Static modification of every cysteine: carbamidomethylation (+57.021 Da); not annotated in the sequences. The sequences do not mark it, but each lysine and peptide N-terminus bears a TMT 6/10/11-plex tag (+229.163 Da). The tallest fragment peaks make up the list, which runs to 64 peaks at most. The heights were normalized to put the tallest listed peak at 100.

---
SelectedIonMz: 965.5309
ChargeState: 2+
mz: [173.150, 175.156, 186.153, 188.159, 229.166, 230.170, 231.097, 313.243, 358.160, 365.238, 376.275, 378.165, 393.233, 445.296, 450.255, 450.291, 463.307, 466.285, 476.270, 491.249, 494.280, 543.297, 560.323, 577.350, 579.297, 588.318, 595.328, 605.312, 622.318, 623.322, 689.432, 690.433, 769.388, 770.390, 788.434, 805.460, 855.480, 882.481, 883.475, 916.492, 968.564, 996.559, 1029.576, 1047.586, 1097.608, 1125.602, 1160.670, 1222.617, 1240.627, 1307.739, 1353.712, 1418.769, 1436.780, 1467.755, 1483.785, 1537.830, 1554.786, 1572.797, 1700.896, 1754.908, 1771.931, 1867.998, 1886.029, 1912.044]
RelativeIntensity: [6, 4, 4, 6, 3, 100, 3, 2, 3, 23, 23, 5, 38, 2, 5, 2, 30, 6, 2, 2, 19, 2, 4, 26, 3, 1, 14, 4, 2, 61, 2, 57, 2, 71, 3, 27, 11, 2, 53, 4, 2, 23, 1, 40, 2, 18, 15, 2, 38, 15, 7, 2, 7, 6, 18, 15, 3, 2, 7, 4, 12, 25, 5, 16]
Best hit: YTEFILEDLNSK [very strong, 99%]
Elemental formula: C83[13C]8H142N16[15N]2O27 | Calculated monoisotopic mass: 1929.0501 Da | Mass error: -1.5 ppm | Intensity explained: 85% | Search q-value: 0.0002 | Measured neutral mass: 1929.047 Da | Residues whose order the peaks leave open: none
Annotated peaks:
intact tag: 230.170
TE internal: 231.097
LED internal: 358.160
a1: 365.238
y1: 376.275
TEF internal: 378.165
b1: 393.233
y2-H2O: 445.296
y2: 463.307
a2: 466.285
b2-H2O: 476.270
TEFI internal: 491.249
b2: 494.280
y3-NH3: 560.323
y3: 577.350
a3: 595.328
b3-H2O: 605.312
b3: 623.322
y4: 690.433
b4: 770.390
y5-NH3: 788.434
y5: 805.460
a5: 855.480
b5: 883.475
y6-H2O: 916.492
a6: 968.564
b6: 996.559
y7-H2O: 1029.576
y7: 1047.586
a7: 1097.608
b7: 1125.602
y8: 1160.670
b8-H2O: 1222.617
b8: 1240.627
y9: 1307.739
b9: 1353.712
y10-H2O: 1418.769
y10: 1436.780
b10: 1467.755
y11: 1537.830
b11: 1554.786

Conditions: The sample is from Staphylococcus aureus. Sample details: tmt mix: ticagrelor doses and temperatures (2D thermal proteome profiling). Protein digestion was performed with trypsin. The instrument was Q Exactive.